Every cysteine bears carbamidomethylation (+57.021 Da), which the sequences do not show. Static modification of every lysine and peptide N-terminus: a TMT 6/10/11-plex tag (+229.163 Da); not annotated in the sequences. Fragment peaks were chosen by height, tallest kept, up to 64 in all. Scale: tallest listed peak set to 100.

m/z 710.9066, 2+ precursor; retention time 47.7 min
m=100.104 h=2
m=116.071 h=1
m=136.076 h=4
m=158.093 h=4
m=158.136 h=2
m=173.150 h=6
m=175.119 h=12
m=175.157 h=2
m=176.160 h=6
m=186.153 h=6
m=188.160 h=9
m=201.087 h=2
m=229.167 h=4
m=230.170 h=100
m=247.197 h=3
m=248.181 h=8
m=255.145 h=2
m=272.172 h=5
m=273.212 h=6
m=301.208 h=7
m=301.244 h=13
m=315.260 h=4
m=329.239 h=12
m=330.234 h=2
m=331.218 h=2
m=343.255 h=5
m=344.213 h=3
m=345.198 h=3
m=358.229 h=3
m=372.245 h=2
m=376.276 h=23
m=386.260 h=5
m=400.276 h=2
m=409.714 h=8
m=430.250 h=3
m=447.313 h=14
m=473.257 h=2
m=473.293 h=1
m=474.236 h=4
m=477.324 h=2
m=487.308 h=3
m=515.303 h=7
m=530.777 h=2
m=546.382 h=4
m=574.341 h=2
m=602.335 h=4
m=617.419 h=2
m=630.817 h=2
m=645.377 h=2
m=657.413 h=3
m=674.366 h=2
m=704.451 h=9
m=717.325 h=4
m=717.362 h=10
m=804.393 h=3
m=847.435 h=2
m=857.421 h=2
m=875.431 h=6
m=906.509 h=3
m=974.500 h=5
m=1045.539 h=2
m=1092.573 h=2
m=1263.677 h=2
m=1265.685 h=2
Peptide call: VGESDSAVAK (confidence 0.99)
Elemental formula: C55[13C]8H107N13[15N]2O21; Monoisotopic mass: 1419.7975 Da; Mass error: +0.8 ppm; Share of listed intensity explained: 61%; Bonds covered: 9 of 9; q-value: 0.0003; Precursor neutral mass: 1419.799 Da; Order not fixed by the main ion series: none
Fragment annotation: 376.276 y1 | 447.313 y2 | 546.382 y3 | 617.419 y4 | 704.451 y5 | 906.509 y7 | 1092.573 y9 | 329.239 b1 | 386.260 b2 | 515.303 b3 | 602.335 b4 | 717.362 b5 | 804.393 b6 | 875.431 b7 | 974.500 b8 | 1045.539 b9 | 344.213 y5-NH3 2+ | 857.421 b7-H2O | 301.244 a1 | 487.308 a3 | 574.341 a4 | 847.435 a7 | 230.170 whole tag

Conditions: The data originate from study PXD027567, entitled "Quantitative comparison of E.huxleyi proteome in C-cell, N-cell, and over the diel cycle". In terms of species, the sample is from Emiliania huxleyi. Enzymatic digestion was performed using trypsin. MS2 spectra: HCD, acquired on Q Exactive HF.